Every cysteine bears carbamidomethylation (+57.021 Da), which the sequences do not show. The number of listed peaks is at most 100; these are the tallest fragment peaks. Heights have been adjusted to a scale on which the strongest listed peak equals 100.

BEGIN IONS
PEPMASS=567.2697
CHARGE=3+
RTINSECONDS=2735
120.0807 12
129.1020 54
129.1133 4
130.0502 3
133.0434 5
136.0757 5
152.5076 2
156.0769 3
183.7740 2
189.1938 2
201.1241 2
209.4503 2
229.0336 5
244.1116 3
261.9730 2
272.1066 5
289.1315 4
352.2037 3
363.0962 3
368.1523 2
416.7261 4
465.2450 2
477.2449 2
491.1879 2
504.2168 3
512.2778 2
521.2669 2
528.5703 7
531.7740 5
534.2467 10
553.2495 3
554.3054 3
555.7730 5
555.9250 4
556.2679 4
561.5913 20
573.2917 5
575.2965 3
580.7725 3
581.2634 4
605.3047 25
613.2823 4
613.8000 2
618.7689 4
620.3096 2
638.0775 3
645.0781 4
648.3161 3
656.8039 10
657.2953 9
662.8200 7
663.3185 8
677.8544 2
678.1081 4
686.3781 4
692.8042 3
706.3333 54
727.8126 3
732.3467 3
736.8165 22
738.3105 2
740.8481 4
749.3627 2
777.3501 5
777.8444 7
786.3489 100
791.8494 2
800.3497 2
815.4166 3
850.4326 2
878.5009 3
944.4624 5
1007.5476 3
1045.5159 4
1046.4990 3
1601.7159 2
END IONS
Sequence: KCSDFTEEICRRV
Confidence: near certain, 99%
Calculated mass: 1698.7818 Da
Precursor error: +3.2 ppm
Matched intensity: 55%
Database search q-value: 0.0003
Source protein: Isocitrate dehydrogenase [NAD] subunit alpha, mitochondrial (IDH3A, P50213)
Protein's organism: Homo sapiens
Residues whose order the peaks leave open: T6-E7, I9-R12
Annotation:
120.0807 imm F
129.1133 imm R
133.0434 imm C(cam)
272.1066 b2-NH3
289.1315 b2
352.2037 y5++
363.0962 int CSD
416.7261 y6++
491.1879 b4
531.7740 y8++
561.5913 parent-NH3+++
573.2917 y4-NH3
605.3047 y9++
662.8200 y10++
663.3185 y10++ isotope
686.3781 y5-NH3
706.3333 y11++
777.3501 y12-H2O++
777.8444 y12-NH3++
786.3489 y12++
791.8494 b12++
815.4166 y6-NH3
944.4624 y7-NH3
1045.5159 y8-NH3

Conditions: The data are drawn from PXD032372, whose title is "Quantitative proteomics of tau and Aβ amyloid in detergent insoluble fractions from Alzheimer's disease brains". The sample was taken from Homo sapiens. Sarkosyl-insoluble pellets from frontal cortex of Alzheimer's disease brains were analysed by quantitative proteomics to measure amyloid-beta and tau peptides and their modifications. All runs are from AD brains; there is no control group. Recorded for this sample: material: frontal cortex; clinical group: Alzheimer's disease. The protease used was Lys-N. The instrument was Orbitrap Eclipse, and the fragmentation method was HCD.